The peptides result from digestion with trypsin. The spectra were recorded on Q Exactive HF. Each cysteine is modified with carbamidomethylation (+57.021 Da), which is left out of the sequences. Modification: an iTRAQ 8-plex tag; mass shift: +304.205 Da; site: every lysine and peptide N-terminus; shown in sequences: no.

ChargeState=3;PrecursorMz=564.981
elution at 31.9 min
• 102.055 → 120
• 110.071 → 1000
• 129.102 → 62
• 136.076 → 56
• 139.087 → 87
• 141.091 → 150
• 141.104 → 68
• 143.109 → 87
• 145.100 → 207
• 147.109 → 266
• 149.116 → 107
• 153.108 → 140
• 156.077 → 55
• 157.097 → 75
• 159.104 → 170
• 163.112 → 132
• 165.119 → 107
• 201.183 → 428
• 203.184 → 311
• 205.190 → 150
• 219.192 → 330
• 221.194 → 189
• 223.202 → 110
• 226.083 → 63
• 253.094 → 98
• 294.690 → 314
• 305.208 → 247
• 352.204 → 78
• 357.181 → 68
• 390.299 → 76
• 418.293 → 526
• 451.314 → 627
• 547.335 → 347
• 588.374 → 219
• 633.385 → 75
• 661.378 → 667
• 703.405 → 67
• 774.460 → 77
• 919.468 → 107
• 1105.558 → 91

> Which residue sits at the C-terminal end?
K, that is, lysine.

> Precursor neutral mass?
1691.921 Da, found by subtracting 1.00728 from the m/z and multiplying the difference by 3.

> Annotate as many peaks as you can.
451.314 = y1 | 588.374 = y2 | 294.690 = y2^2+ | 703.405 = y3 | 352.204 = y3^2+ | 919.468 = y5 | 418.293 = b1 | 547.335 = b2 | 661.378 = b3 | 774.460 = b4 | 1105.558 = b7 | 390.299 = a1 | 633.385 = a3 | 102.055 = immonium E | 110.071 = immonium H | 305.208 = cleaved tag

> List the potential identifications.
LENITDDHK
Match probability: 99%

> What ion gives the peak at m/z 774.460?
m/z 774.460 is assigned as b4, that is, the first 4 residues (LENI), charge 1+.